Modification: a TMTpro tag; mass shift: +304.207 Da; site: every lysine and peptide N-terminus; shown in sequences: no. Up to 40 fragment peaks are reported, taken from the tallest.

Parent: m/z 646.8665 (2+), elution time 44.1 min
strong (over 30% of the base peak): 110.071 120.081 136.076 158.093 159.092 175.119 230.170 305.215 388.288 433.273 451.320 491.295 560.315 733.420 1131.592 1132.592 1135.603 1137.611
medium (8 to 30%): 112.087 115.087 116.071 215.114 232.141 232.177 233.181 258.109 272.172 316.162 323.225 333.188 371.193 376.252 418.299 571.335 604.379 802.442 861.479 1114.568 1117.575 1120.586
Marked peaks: 175.119 y1+; 232.141 y2+; 333.188 y3+; 560.315 y5+; 802.442 y7+; 491.295 b1+; 604.379 b2+; 733.420 b3+; 861.479 b4+; 158.093 y1-NH3+; 215.114 y2-NH3+; 316.162 y3-NH3+; 371.193 internal IEQ; 112.087 immonium R-NH3; 159.092 immonium W; 305.215 tag ion
Best match: WIEQVTGR
Probability: 99%
Molecular formula: C52[13C]7H94N14[15N]2O16 | Error: -1.9 ppm | Matched intensity: 36% | Backbone bonds with an ion: 7 of 7 | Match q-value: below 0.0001 | Source protein: LIM and calponin homology domains-containing protein 1 (LIMCH1, Q9UPQ0) | Protein positions: 30-37 | Precursor neutral mass: 1291.718 Da | Stretches of unproven order: none

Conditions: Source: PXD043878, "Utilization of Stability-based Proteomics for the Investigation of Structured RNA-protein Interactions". The sample is from Homo sapiens. Sample details: strain: LNCaP; material: nuclear lysate. Proteolytic enzyme: trypsin. The peptide ions were fragmented by HCD; the mass spectrometer was Orbitrap Exploris 480.